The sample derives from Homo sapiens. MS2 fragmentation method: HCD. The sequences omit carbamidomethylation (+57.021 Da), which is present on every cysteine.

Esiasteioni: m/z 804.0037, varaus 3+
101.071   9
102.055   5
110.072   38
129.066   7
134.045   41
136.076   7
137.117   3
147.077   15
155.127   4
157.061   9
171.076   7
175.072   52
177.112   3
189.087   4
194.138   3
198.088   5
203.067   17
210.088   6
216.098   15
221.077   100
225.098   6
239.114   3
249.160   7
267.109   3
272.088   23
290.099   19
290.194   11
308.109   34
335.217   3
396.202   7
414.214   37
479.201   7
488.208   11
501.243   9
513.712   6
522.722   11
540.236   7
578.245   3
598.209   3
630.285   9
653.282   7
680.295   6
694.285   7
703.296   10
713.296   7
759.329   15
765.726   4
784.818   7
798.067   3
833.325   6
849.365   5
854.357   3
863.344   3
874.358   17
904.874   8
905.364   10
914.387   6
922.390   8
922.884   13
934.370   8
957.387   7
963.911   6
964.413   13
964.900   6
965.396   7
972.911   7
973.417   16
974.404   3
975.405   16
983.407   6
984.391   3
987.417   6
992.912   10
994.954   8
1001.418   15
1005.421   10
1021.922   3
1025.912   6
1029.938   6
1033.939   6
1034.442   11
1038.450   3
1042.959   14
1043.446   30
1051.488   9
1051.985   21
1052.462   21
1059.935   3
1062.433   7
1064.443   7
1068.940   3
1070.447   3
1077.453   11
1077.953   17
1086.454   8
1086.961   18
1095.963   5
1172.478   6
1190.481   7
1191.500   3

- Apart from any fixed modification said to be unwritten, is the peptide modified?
  None.

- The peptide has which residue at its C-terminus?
  It is aspartate (D).

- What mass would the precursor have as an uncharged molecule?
  The m/z less the proton mass (1.00728), all multiplied by 3, is 2408.989 Da.

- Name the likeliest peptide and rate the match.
  LYHSEEDTSQNTATHETGTSSD - very high

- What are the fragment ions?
  imm Q 101.071, imm E 102.055, imm H 110.072, y1+ 134.045, imm Y 136.076, internal SS-CO 147.077, internal SS-H2O 157.061, internal TS-H2O 171.076, internal SS 175.072, internal TS 189.087, internal SQ-H2O 198.088, y2-H2O+ 203.067, internal SQ 216.098, y2+ 221.077, internal HS 225.098, internal TH 239.114, a2+ 249.160, internal HE 267.109, y3-H2O+ 290.099, y3+ 308.109, b3-H2O+ 396.202, b3+ 414.214, b8-H2O++ 479.201, b8++ 488.208, b4+ 501.243, b9-H2O++ 522.722, b5+ 630.285, b12-H2O++ 694.285, b12++ 703.296, b6+ 759.329, y8+ 833.325, b15-NH3++ 849.365, b7+ 874.358, b16++ 922.390, b16++ M+1 922.884, y9+ 934.370, b8-H2O+ 957.387, b17-H2O++ 963.911, b17-NH3++ 964.413, b17++ 972.911, b8+ 975.405, y10-H2O+ 987.417, b18-NH3++ 992.912, b18++ 1001.418, y10+ 1005.421, a9+ 1034.442, b19-H2O++ 1042.959, b19-NH3++ 1043.446, b9+ 1062.433, b20-H2O++ 1086.454, b20-NH3++ 1086.961, b10-H2O+ 1172.478, b10+ 1190.481

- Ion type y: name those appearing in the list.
  y1, y2, y3, y8, y9 and y10.